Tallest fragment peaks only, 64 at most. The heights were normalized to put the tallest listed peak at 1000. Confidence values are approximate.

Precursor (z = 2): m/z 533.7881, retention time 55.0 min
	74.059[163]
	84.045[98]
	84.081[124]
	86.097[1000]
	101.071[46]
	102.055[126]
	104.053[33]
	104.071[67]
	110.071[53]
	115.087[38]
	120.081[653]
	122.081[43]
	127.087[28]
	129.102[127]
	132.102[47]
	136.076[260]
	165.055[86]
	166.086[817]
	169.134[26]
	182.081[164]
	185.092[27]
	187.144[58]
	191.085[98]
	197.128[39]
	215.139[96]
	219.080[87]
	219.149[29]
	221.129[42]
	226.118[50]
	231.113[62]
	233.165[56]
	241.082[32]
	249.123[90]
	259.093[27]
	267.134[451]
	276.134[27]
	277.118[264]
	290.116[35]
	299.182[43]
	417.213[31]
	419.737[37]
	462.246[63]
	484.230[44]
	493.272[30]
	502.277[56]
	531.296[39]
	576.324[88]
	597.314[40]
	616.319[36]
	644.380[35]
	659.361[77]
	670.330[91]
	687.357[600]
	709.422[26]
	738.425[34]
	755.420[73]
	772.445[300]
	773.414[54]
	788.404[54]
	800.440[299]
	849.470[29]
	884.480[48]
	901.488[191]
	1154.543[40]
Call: AARYPQITF - 98%
Mods: none
Molecular formula: C50H75N13O13
Error: +0.9 ppm
Bonds covered: 5 of 8
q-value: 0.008
Organism: Homo sapiens
Residues whose order the peaks leave open: A1-R3, P5-Q6
Marked peaks: 74.059 (immonium T); 84.045 (immonium Q-NH3); 86.097 (immonium L/I); 101.071 (immonium Q); 115.087 (a2); 120.081 (immonium F); 136.076 (immonium Y); 166.086 (y1); 187.144 (internal IT-CO); 197.128 (internal IT-H2O); 215.139 (internal IT); 226.118 (internal PQ); 249.123 (y2-H2O); 267.134 (y2); 299.182 (b3); 462.246 (b4); 659.361 (a6); 670.330 (b6-NH3); 687.357 (b6); 772.445 (a7); 800.440 (b7); 901.488 (b8)
Likely also present: M[+15.9949]AAKILEEF/2 at m/z 534.28, with 219.080 (b2); 290.116 (b3); 531.296 (b5); 644.380 (b6); 849.470 (y7)

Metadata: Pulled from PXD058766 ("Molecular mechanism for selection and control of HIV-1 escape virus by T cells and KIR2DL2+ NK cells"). Organisms in this study: Homo sapiens and Human immunodeficiency virus 1. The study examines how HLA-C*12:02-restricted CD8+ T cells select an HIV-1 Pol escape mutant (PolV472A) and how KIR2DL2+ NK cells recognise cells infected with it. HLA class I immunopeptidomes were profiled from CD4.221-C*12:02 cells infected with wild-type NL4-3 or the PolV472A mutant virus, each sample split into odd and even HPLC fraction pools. The sample: strain: CD4.221-C*12:02; material: B lymphoblastoid cells; treatment: HIV-1 NL4-3 PolV472A infection; genotype: virus Pol V472A mutant; time: 3 days post infection; extract: HLA class I peptides (W6/32 immunoprecipitation); fraction: odd fraction pool. Digestion: none; peptides measured without protease treatment. These spectra were measured on Q Exactive HF.